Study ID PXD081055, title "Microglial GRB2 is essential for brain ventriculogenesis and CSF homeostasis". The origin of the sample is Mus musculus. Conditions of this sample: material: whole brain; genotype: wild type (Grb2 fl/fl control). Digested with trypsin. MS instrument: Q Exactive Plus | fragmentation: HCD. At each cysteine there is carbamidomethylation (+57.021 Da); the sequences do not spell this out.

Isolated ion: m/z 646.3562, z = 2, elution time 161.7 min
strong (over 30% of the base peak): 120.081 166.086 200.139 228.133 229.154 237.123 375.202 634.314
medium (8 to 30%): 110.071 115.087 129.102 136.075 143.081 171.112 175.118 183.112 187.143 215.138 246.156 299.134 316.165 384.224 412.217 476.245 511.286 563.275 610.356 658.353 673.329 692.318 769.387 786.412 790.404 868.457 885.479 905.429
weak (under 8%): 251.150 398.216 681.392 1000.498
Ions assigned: y1 +F (166.09), y2 +A (237.12), b2 +NL (228.13), b3 +F (375.20), b6 +PSN (673.33), b7 +L (786.41), b8 +V (885.48), b7-17 (769.39), b8-17 (868.46), a2 (200.14), internal AA-28 (115.09), internal AA (143.08), internal VA (171.11), internal PSN (299.13), internal PSNL (412.22), internal PSNLV (511.29), internal PSNLVV (610.36), imm(F) (120.08)
Proposed sequence: NLFPSNLVVAAF (confidence 99%)
Modified residues: none
Elemental formula: C62H94N14O16
Monoisotopic mass: 1290.6972 Da
Mass error: +0.5 ppm
Intensity explained: 60%
Bond coverage: 7 of 11
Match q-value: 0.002
Source protein: Neutral amino acid transporter A (Slc1a4, O35874)
Location: 177-188
Peptide ends: one end was not made by the enzyme
Order taken from the database: N1-L2, P4-N6, V9-A10